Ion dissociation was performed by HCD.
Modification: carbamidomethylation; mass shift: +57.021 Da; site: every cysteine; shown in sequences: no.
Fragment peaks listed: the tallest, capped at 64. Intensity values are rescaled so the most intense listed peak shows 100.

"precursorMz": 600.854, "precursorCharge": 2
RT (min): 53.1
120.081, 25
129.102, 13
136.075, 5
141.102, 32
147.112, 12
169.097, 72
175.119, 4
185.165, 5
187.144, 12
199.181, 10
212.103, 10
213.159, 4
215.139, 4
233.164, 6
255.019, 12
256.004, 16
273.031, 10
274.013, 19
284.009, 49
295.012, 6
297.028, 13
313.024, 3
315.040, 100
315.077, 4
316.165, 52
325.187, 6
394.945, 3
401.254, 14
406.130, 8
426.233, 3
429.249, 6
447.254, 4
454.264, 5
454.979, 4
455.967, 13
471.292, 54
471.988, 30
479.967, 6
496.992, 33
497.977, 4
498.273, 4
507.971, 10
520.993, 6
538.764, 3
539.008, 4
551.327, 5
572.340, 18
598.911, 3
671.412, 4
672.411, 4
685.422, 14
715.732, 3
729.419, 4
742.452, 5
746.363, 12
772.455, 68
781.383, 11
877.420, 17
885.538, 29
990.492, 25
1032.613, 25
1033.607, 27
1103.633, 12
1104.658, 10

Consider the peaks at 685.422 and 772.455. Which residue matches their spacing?
The spacing of 87.033 matches serine (S), whose residue mass is 87.032.

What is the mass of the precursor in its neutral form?
That works out to 1199.693 Da: (m/z − 1.00728) × 2.

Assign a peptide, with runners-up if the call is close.
PAFLSITPNIK
Confidence: 99%

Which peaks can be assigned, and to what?
147.112,y1
471.292,y4
572.340,y5
685.422,y6
772.455,y7
885.538,y8
1032.613,y9
169.097,b2
316.165,b3
429.249,b4
129.102,y1-H2O
454.264,y4-NH3
498.273,b5-H2O
141.102,a2
401.254,a4
187.144,int IT-CO
212.103,int PN
215.139,int IT
325.187,int PNI
426.233,int ITPN
120.081,imm F
1033.607,y9 iso1

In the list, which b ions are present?
b2, b3 and b4.

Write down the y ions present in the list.
y1, y4, y5, y6, y7, y8 and y9.

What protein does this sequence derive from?
Dedicator of cytokinesis protein 10 (DOCK10, Q96BY6), residues 1778 to 1788.